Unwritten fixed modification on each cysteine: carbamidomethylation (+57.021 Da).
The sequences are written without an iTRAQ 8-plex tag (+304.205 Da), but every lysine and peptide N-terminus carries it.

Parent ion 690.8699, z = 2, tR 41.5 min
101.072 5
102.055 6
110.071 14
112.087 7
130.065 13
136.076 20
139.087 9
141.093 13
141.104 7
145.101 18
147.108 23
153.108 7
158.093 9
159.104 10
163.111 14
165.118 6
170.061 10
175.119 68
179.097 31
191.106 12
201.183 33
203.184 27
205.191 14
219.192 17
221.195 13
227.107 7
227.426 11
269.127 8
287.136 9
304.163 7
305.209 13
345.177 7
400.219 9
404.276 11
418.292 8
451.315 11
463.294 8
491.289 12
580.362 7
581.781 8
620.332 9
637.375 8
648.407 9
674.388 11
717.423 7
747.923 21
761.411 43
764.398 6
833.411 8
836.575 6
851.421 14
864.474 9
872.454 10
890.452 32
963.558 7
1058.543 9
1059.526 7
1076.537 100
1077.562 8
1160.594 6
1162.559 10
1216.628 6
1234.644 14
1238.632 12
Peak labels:
ion	m/z
y1	175.12
y7	761.41
y8	890.45
b5	851.42
b1	491.29
y6	674.39
y8-H2O	872.45
b2	620.33
y2-NH3	287.14
y1-NH3	158.09
y3-NH3	400.22
b5-H2O	833.41
a1	463.29
imm R-NH3	112.09
y2	304.16
int(SGSL)	345.18
imm E	102.06
b4	764.40
Assignment: WESGSLLER
ID confidence: confident, 99%
Competing matches: none close
Modifications: only the fixed ones
Molecular formula: C54[13C]7H97N16[15N]O19
Calculated monoisotopic mass: 1379.7352 Da
Intensity explained: 30%
Cleavages seen: 7 of 8
Residues the ladder does not order: none

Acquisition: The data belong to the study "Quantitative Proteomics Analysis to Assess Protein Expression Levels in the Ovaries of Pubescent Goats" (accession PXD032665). Sample origin: Capra hircus. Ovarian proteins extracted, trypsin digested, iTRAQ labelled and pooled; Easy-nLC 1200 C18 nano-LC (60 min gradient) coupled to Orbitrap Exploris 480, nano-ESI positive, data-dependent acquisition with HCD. Conditions of this sample: strain: Anhui white goat; material: ovary; itraq mix: prepubertal and pubertal ovaries. Protein digestion was performed with trypsin.